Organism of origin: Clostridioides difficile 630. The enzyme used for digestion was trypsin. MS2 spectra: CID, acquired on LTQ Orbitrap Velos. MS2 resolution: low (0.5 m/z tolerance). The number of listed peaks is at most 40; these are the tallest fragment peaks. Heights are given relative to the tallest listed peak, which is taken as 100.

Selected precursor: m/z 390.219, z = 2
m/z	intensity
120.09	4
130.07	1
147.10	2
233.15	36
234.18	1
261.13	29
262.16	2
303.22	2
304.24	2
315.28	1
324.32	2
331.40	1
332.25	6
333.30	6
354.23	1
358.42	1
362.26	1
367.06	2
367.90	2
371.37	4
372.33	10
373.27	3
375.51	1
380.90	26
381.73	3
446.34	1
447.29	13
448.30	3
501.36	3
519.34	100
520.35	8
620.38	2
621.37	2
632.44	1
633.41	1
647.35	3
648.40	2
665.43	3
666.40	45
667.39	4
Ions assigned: 147.10 [y1 +K]; 519.34 [y5]; 666.40 [y6 +F]; 261.13 [b2 +IF]; 501.36 [y5-H2O]; 233.15 [a2]; 372.33 [b3-H2O or y4-H2O]; 380.90 [precursor-H2O++]; 120.09 [immonium F]; 520.35 [y5 iso1]; 667.39 [y6 iso1]
Interpretation: IFESGVK, probability 0.65; another sequence or form, probability 0.35